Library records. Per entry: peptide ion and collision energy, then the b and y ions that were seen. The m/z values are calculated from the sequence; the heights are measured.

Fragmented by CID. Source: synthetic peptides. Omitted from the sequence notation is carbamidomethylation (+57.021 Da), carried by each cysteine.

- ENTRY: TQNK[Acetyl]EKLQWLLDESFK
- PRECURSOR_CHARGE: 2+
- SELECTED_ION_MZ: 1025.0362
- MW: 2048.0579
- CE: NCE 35
m/z          int          assignment
======================================
294.181      0.02         y2
344.156      0.03         b3
381.213      0.22         y3
510.256      0.67         y4
514.262      0.26         b4
519.269      0.03         y8(2+)
583.298      0.04         y9(2+)
599.814      0.07         b9(2+)
625.283      0.65         y5
639.840      0.01         y10(2+)
643.305      0.30         b5
656.356      0.05         b10(2+)
703.888      0.05         y11(2+)
712.898      0.04         b11(2+)
738.367      0.72         y6
768.409      0.04         y12(2+)
770.412      0.11         b12(2+)
771.400      0.08         b6
834.933      0.11         b13(2+)
851.451      0.61         y7
853.462      0.24         y13(2+)
878.449      0.09         b14(2+)
884.484      0.63         b7
910.483      0.79         y14(2+)
951.983      0.17         b15(2+)
974.512      0.11         y15(2+)
1012.542     0.47         b8
1037.530     0.89         y8
1165.589     0.61         y9
1198.621     0.28         b9
1278.673     1.00         y10
1311.706     0.42         b10
1406.768     0.79         y11
1424.790     0.45         b11
1535.810     0.40         y12
1539.817     0.96         b12
1668.859     0.25         b13
1705.916     0.08         y13
1755.891     0.05         b14
1819.959     0.11         y14
1902.960     0.03         b15

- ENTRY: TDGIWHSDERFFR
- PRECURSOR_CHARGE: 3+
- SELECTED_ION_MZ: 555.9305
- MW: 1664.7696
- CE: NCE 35
m/z          int          assignment
======================================
175.119      0.01         y1
217.082      0.03         b2
274.103      0.06         b3
313.182      0.09         y4(2+)
322.187      0.01         y2
377.703      1.00         y5(2+)
387.187      0.03         b4
435.217      0.01         y6(2+)
456.696      0.01         b8(2+)
469.256      0.04         y3
478.733      0.07         y7(2+)
547.262      0.08         y8(2+)
573.267      0.01         b5
625.357      0.01         y4
640.302      0.42         y9(2+)
696.844      0.11         y10(2+)
710.326      0.02         b6
725.355      0.40         y11(2+)
754.399      0.02         y5
782.868      0.06         y12(2+)
912.385      0.27         b8

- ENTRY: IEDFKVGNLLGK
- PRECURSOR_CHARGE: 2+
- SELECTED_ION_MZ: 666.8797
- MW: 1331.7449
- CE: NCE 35
m/z          int          assignment
======================================
204.134      0.18         y2
243.134      0.27         b2
301.187      0.01         y6(2+)
317.218      0.32         y3
350.721      0.01         y7(2+)
358.161      0.26         b3
395.211      0.04         b7(2+)
414.769      0.05         y8(2+)
430.302      0.17         y4
452.232      0.01         b8(2+)
488.303      0.57         y9(2+)
505.229      0.23         b4
508.774      0.08         b9(2+)
544.345      0.05         y5
545.816      0.77         y10(2+)
565.316      0.07         b10(2+)
593.827      0.02         b11(2+)
601.367      0.44         y6
610.338      0.83         y11(2+)
633.324      0.05         b5
700.435      0.02         y7
732.393      0.05         b6
789.414      0.03         b7
828.530      0.58         y8
903.457      0.12         b8
975.599      0.48         y9
1016.541     0.32         b9
1090.625     1.00         y10
1129.625     0.54         b10
1186.647     0.14         b11
1219.668     0.07         y11

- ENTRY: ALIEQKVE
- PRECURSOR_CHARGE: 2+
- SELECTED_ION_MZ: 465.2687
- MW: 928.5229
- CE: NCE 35
m/z          int          assignment
======================================
148.060      0.17         y1
185.128      0.33         b2
247.129      0.05         y2
298.213      0.22         b3
342.208      0.03         b6(2+)
373.208      1.00         y6(2+)
375.224      0.11         y3
391.742      0.15         b7(2+)
427.255      0.14         b4
429.750      0.05         y7(2+)
503.282      0.26         y4
555.314      0.07         b5
632.325      0.65         y5
683.409      0.10         b6
745.409      0.75         y6
782.477      0.58         b7

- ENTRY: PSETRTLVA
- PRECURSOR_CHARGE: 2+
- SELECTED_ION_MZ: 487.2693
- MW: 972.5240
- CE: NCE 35
m/z          int          assignment
======================================
185.092      0.05         b2
189.123      0.06         y2
286.145      0.02         b5(2+)
314.135      0.05         b3
336.669      0.03         b6(2+)
393.211      0.49         b7(2+)
415.182      0.03         b4
442.745      1.00         b8(2+)
559.356      0.02         y5
571.283      0.09         b5
660.404      0.07         y6
672.331      0.03         b6
785.415      0.26         b7
789.446      0.14         y7
876.479      0.13         y8
884.484      0.03         b8

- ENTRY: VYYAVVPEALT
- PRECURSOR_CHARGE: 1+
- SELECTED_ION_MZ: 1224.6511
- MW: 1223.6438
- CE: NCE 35
m/z          int          assignment
======================================
426.202      0.01         b3
433.229      0.02         y4
497.239      0.05         b4
530.282      0.44         y5
596.308      0.19         b5
629.350      0.08         y6
695.376      0.48         b6
728.419      0.02         y7
799.456      0.02         y8
921.472      0.04         b8
962.519      0.03         y9
992.509      0.43         b9
1105.593     1.00         b10

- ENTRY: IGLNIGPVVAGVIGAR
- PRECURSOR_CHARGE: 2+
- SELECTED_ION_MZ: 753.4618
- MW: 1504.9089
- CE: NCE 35
m/z          int          assignment
======================================
303.178      0.03         y3
398.240      0.12         b4
416.262      0.04         y4
498.303      0.01         y11(2+)
511.324      0.13         b5
515.330      0.01         y5
568.345      0.06         b6
572.352      0.10         y6
611.867      0.04         y13(2+)
643.389      0.14         y7
668.409      0.02         y14(2+)
696.920      0.01         y15(2+)
742.457      0.06         y8
863.535      0.02         b9
934.572      0.03         b10
938.578      0.46         y10
995.600      1.00         y11
1090.662     0.03         b12
1108.684     0.11         y12
1203.746     0.03         b13
1222.727     0.02         y13

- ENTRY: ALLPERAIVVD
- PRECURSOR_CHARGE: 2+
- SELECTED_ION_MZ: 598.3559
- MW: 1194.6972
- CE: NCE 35
m/z          int          assignment
======================================
185.128      0.02         b2
233.113      0.11         y2
298.213      0.08         b3
332.182      0.07         y3
432.769      0.03         b8(2+)
445.266      0.01         y4
449.753      0.18         y8(2+)
482.303      0.27         b9(2+)
506.295      0.18         y9(2+)
516.303      0.01         y5
524.308      0.03         b5
531.837      1.00         b10(2+)
562.837      0.03         y10(2+)
680.409      0.02         b6
751.446      0.03         b7
864.530      0.24         b8
898.499      0.38         y8
963.599      0.43         b9
1011.583     0.03         y9

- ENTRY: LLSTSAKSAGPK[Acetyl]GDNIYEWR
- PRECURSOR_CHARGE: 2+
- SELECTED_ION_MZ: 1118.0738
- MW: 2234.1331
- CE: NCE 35
m/z          int          assignment
======================================
361.198      0.13         y2
490.241      0.04         y3
502.287      0.02         b5
573.324      0.05         b6
653.304      0.12         y4
701.419      0.06         b7
766.388      0.04         y5
788.451      0.11         b8
831.915      0.10         y14(2+)
859.488      0.16         b9
867.434      0.06         y15(2+)
873.457      0.01         b17(2+)
880.431      0.60         y6
910.950      0.06         y16(2+)
916.510      0.08         b10
961.474      0.11         y17(2+)
995.458      0.09         y7
1004.990     0.24         y18(2+)
1052.480     0.27         y8
1061.532     0.05         y19(2+)
1183.668     0.07         b12
1222.585     0.02         y9
1240.690     0.04         b13
1319.638     0.45         y10
1355.717     0.33         b14
1376.659     0.81         y11
1447.696     0.52         y12
1469.759     0.03         b15
1534.729     1.00         y13
1582.844     0.07         b16
1662.823     0.16         y14
1733.861     0.04         y15
1745.907     0.04         b17
1820.893     0.03         y16
1874.949     0.10         b18

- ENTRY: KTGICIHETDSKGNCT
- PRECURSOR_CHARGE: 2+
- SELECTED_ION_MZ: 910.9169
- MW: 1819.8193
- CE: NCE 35
m/z          int          assignment
======================================
280.096      0.07         y2
394.139      0.03         y3
400.255      0.09         b4
441.685      0.03         y8(2+)
451.161      0.09         y4
470.239      0.01         b8(2+)
560.286      0.11         b5
579.255      0.15         y5
621.793      0.07         b11(2+)
631.278      0.04         y11(2+)
666.288      1.00         y6
673.370      0.30         b6
685.840      0.22         b12(2+)
711.293      0.03         y12(2+)
714.351      0.08         b13(2+)
767.835      0.01         y13(2+)
771.372      0.42         b14(2+)
781.315      0.23         y7
796.346      0.43         y14(2+)
810.429      0.41         b7
846.869      0.72         y15(2+)
851.388      0.78         b15(2+)
882.362      0.47         y8
939.472      0.45         b8
1011.405     0.35         y9
1040.519     0.19         b9
1148.464     0.70         y10
1155.546     1.00         b10
1242.578     0.09         b11
1261.548     0.23         y11
1370.673     0.34         b12
1421.578     0.20         y12
1427.695     0.08         b13
1534.662     0.03         y13
1541.738     0.11         b14
1591.684     0.07         y14

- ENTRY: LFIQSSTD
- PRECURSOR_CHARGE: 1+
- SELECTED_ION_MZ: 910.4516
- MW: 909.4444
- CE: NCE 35
m/z          int          assignment
======================================
261.160      0.10         b2
374.244      0.23         b3
409.157      0.06         y4
502.302      0.74         b4
537.215      0.73         y5
589.334      0.87         b5
650.299      1.00         y6
676.366      0.70         b6
777.414      0.79         b7
797.368      0.06         y7

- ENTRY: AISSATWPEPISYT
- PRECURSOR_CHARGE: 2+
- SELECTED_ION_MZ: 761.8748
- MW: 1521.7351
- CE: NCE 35
m/z          int          assignment
======================================
272.160      0.01         b3
283.129      0.03         y2
370.161      0.05         y3
430.230      0.04         b5
483.245      0.01         y4
531.277      0.20         b6
580.298      0.22         y5
709.340      0.04         y6
717.357      0.53         b7
806.393      1.00         y7
814.409      0.02         b8
943.452      0.18         b9
992.472      0.43         y8
1040.505     0.01         b10
1093.520     0.09         y9
1153.589     0.30         b11
1164.557     0.02         y10
1240.621     0.10         b12
1251.589     0.03         y11
1403.684     0.02         b13